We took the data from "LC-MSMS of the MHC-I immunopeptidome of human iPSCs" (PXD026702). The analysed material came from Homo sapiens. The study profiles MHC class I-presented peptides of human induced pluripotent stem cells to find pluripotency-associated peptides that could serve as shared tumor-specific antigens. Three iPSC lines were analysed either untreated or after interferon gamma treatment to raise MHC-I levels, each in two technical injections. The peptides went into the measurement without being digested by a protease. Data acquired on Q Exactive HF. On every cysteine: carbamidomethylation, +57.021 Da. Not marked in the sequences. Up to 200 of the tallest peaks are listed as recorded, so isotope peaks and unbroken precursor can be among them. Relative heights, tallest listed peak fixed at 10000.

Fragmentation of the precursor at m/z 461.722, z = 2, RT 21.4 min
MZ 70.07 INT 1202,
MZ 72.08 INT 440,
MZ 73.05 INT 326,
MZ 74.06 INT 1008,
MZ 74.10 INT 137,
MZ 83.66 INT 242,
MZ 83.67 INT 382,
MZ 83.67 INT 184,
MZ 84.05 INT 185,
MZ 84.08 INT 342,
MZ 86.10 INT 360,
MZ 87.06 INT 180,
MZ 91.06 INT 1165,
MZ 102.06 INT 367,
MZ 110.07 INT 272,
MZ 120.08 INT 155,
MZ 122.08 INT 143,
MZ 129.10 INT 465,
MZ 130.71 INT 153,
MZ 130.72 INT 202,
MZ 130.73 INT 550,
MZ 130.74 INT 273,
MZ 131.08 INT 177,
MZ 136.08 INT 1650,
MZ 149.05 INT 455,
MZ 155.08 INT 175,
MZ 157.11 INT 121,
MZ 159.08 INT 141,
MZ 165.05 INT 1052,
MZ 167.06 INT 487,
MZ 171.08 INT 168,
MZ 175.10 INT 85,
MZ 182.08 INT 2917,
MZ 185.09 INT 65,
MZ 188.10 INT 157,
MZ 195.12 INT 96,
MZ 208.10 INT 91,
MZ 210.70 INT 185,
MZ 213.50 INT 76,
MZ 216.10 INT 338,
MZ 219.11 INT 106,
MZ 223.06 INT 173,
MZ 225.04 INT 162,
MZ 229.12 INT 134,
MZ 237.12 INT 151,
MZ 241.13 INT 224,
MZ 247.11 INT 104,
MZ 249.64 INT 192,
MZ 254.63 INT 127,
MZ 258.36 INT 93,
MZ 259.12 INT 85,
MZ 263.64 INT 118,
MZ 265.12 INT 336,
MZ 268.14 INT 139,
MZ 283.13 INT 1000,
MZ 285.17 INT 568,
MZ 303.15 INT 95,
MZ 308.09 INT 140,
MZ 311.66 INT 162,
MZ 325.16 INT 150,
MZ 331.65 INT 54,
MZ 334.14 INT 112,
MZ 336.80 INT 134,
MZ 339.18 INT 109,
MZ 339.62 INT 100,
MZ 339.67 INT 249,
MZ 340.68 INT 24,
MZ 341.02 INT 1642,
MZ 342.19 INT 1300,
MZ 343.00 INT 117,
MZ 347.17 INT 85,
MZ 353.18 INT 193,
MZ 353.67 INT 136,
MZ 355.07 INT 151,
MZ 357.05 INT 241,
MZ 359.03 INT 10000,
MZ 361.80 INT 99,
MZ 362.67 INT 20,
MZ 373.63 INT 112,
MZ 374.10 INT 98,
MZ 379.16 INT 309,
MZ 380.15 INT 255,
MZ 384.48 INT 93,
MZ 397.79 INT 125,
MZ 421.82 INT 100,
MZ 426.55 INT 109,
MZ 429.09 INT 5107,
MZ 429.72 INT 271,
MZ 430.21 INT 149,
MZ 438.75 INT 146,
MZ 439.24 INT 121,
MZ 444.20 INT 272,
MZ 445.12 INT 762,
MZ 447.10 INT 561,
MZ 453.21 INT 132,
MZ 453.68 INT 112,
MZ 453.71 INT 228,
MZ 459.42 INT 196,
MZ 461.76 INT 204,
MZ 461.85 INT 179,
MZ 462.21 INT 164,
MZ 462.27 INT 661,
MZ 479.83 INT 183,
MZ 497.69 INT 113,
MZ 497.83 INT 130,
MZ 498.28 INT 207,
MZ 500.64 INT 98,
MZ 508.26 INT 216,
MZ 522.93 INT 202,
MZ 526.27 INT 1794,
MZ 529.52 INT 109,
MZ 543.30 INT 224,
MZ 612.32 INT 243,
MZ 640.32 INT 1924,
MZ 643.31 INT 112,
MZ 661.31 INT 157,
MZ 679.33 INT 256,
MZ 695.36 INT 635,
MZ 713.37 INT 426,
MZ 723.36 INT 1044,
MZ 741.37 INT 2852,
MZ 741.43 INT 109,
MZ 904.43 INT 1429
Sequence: GPQRSNTY
ID confidence: moderate, 75%
Next best: GPRQSNTY [very low, 25%]
Peak labels under the best match: 182.08 (y1); 283.13 (y2); 155.08 (b2); 439.24 (b4); 526.27 (b5); 263.64 (b5^2); 640.32 (b6); 741.37 (b7); 265.12 (y2-H2O); 379.16 (y3-H2O); 380.15 (y3-NH3); 508.26 (b5-H2O); 254.63 (b5-H2O^2); 311.66 (b6-H2O^2); 723.36 (b7-H2O); 362.67 (b7-NH3^2); 498.28 (a5); 612.32 (a6); 713.37 (a7); 453.21 (precursor-NH3^2); 70.07 (imm P); 74.06 (imm T); 84.05 (imm Q-NH3); 87.06 (imm N); 136.08 (imm Y)